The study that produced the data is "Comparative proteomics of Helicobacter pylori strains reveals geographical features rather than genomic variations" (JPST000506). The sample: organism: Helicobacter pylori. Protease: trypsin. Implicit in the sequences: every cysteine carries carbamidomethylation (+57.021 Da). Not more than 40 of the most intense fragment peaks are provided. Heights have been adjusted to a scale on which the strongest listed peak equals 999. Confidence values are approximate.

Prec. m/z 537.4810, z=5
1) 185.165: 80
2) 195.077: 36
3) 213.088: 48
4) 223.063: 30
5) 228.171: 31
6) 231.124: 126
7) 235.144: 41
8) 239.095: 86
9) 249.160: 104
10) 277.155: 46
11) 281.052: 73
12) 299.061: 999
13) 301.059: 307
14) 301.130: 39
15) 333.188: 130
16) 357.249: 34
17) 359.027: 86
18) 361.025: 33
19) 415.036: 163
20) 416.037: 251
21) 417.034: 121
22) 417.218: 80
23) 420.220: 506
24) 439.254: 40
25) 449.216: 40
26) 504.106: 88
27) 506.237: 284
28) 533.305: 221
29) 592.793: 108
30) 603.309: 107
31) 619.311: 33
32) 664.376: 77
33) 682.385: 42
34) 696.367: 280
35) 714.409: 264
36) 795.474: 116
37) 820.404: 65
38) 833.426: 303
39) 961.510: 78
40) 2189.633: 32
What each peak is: y3 +SAR at 333.188, y4 +S at 420.220, y5 +L at 533.305, y6 +Y at 696.367, y7 +H at 833.426, y7++ at 417.218, y8 +K at 961.510, b3 +RYE at 449.216, b4 +G at 506.237, b5 +I at 619.311, b7 +NS at 820.404, b10++ +HNL at 592.793
Best candidate: RYEGINSHNLYLYVKHYLSSAR
Chance of being right: 99%
Alternatives: none in contention
Calculated mass: 2682.3667 Da
Matched intensity: 38%
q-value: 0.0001
Species: Helicobacter pylori